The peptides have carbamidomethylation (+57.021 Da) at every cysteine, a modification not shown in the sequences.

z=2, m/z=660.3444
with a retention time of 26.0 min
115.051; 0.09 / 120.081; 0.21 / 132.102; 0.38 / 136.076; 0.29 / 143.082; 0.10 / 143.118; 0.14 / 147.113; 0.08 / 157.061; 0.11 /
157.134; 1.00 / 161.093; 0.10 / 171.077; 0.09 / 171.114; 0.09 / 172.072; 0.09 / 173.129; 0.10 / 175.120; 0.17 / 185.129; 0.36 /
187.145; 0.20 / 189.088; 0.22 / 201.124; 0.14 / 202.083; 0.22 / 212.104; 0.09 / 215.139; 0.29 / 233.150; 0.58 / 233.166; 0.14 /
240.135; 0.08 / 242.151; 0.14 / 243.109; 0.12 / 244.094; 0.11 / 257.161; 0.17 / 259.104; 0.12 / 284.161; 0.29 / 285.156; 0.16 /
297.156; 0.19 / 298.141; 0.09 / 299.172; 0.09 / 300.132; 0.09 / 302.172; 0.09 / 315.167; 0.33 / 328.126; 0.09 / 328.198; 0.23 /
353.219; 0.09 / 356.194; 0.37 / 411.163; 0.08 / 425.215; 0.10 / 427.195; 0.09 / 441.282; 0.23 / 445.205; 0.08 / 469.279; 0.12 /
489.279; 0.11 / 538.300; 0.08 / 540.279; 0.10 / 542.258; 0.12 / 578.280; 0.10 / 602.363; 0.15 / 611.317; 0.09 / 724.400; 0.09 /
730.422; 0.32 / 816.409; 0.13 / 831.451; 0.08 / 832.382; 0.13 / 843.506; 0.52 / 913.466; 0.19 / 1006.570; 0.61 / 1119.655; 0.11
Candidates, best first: {"AIGGGLSSVGGGSSTI": 0.99}
Bond coverage: 8 of 15; Observed mass: 1318.674 Da; Specificity: one end was not made by the enzyme
Identified fragments:
132.102,y1
233.150,y2
578.280,y7
185.129,b2
242.151,b3
299.172,b4
356.194,b5
469.279,b6
215.139,y2-H2O
302.172,y3-H2O
538.300,b7-H2O
724.400,b9-H2O
157.134,a2
328.198,a5
441.282,a6
172.072,internal GGG
202.083,internal GGS
259.104,internal GGGS
285.156,internal IGGG
315.167,internal GGLS

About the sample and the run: Sample origin: Homo sapiens. Conditions of this sample: material: sputum. Digestion enzyme: trypsin. Instrument of acquisition: Q Exactive HF.